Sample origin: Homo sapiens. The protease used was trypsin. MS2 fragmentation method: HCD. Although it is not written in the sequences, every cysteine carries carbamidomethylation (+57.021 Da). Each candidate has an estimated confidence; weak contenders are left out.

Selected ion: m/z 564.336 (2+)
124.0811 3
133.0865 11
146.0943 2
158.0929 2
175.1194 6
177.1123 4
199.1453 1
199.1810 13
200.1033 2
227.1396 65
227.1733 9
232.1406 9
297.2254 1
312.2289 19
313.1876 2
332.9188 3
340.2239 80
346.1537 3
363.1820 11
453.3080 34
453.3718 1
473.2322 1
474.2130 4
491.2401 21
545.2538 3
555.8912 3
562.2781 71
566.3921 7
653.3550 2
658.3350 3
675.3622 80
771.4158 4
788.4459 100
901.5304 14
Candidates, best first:
1. [Acetyl]-ALILLAQMGR (99%)
Modified residues: acetylation on the N-terminus | Molecular formula: C50H90N14O13S | Share of listed intensity explained: 91% | Bond coverage: 8 of 9
Assignments: 158.0929 (y1-NH3), 175.1194 (y1), 199.1453 (a2), 200.1033 (internal AQ), 227.1396 (b2), 232.1406 (y2), 312.2289 (a3), 313.1876 (internal LAQ), 340.2239 (b3), 346.1537 (y3-NH3), 363.1820 (y3), 453.3080 (b4), 473.2322 (y4-H2O), 474.2130 (y4-NH3), 491.2401 (y4), 545.2538 (y5-NH3), 562.2781 (y5), 566.3921 (b5), 658.3350 (y6-NH3), 675.3622 (y6), 771.4158 (y7-NH3), 788.4459 (y7), 901.5304 (y8)